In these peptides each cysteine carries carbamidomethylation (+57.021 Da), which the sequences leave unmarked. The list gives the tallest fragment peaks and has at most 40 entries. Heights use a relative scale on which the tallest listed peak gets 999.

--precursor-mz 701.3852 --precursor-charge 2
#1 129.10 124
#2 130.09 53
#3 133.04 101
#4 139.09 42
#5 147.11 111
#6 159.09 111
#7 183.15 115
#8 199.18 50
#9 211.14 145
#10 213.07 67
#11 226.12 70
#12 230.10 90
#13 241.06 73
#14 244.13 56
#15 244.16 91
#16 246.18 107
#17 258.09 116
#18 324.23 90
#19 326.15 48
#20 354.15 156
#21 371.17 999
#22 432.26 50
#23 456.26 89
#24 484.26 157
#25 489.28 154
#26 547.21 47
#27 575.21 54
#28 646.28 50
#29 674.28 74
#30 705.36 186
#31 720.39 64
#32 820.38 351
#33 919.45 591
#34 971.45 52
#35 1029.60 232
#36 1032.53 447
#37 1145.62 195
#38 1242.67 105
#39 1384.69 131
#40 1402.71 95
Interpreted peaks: 129.10 -> y1-H2O, 130.09 -> y1-NH3, 147.11 -> y1, 226.12 -> b2-H2O, 244.13 -> b2, 244.16 -> y2, 720.39 -> y6, 1029.60 -> y9
Call: DKEPLVSFLEPK, 0.90
PTMs: none
Elemental formula: C65H104N14O20
Precursor mass error: +0.5 ppm
Bond coverage: 5 of 11
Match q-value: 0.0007
Another precursor seems to contribute: CPLLVDSEGWVK, charge 2, m/z 701.86; its peaks: 246.18 -> y2, 258.09 -> b2, 371.17 -> b3, 432.26 -> y3, 484.26 -> b4, 489.28 -> y4, 705.36 -> y6, 820.38 -> y7, 919.45 -> y8, 971.45 -> b9, 1032.53 -> y9, 1145.62 -> y10, 1242.67 -> y11

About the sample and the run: The peptides come from proteins digested with trypsin. Mass spectrometer used: Orbitrap Fusion Lumos.